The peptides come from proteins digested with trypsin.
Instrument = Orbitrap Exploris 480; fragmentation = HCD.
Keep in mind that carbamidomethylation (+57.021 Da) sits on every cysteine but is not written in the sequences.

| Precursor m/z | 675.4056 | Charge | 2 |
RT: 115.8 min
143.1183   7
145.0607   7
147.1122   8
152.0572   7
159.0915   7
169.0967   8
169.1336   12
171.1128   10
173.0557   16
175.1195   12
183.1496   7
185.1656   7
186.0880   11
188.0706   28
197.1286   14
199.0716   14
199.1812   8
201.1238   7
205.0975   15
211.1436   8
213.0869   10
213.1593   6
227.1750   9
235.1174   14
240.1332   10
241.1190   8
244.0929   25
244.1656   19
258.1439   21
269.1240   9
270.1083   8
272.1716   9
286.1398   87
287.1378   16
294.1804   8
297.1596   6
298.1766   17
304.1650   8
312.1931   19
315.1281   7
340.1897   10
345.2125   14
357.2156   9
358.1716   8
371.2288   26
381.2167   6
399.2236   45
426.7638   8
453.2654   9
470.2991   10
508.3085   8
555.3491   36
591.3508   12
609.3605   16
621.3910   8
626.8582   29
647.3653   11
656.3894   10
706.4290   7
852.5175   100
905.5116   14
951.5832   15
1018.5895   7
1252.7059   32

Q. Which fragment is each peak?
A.
- 147.1122: y1 +K
- 244.1656: y2 +P
- 345.2125: y3 +T
- 555.3491: y5 +PI
- 656.3894: y6 +T
- 852.5175: y8 +PV
- 426.7638: y8++
- 951.5832: y9 +V
- 173.0557: b2 +N(deam)G
- 286.1398: b3 +L
- 399.2236: b4 +L
- 381.2167: b4-H2O
- 145.0607: a2
- 258.1439: a3
- 371.2288: a4
- 143.1183: internal-GL-CO
- 169.1336: internal-VP-CO
- 171.1128: internal-GL
- 183.1496: internal-PI-CO
- 185.1656: internal-LV-CO
- 197.1286: internal-VP
- 199.1812: internal-LL-CO
- 201.1238: internal-VT
- 211.1436: internal-PI
- 213.1593: internal-LV
- 227.1750: internal-LL
- 294.1804: internal-TPI-H2O
- 298.1766: internal-PVT
- 312.1931: internal-TPI
- 508.3085: internal-PVTPI
- 609.3605: internal-PVTPIT

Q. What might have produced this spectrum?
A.
- N(deam)GLLVPVTPITPK	firm, 98%

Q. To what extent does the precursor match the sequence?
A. The calculated m/z comes out at 675.4056, for an error of 0.0 ppm.

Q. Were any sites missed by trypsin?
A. No site was missed.

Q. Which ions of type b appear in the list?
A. b2, b3 and b4.